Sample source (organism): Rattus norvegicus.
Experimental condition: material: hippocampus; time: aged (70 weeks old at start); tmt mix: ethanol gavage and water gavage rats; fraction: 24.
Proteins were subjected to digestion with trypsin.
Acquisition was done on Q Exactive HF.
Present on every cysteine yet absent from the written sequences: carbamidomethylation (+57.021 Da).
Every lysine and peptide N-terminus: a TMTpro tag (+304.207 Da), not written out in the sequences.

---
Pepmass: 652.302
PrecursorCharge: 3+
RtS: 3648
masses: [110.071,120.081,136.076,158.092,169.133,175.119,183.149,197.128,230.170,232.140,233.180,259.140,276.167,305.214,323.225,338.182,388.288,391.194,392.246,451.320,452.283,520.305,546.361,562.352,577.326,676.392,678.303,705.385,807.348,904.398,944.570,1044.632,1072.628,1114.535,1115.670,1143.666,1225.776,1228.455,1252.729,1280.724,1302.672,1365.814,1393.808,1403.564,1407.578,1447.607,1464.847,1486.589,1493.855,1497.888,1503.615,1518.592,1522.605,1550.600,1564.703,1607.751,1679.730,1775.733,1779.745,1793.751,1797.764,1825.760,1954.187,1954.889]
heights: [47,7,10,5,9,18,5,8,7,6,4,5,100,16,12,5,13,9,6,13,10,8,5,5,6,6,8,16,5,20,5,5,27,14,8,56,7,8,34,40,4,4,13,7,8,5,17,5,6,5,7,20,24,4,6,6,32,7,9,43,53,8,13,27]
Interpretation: FPSGNYPSCLDDTR plus a sodium ion in place of a proton (+21.982 Da), site not determined (confidence 0.35)
Peak annotations: 175.119 [y1], 276.167 [y2], 391.194 [y3], 1503.615 [y13], 452.283 [b1], 1564.703 [b11], 1679.730 [b12], 158.092 [y1-NH3], 259.140 [y2-NH3], 1486.589 [y13-NH3], 1954.889 [p], 120.081 [imm(F)], 136.076 [imm(Y)], 305.214 [tag ion]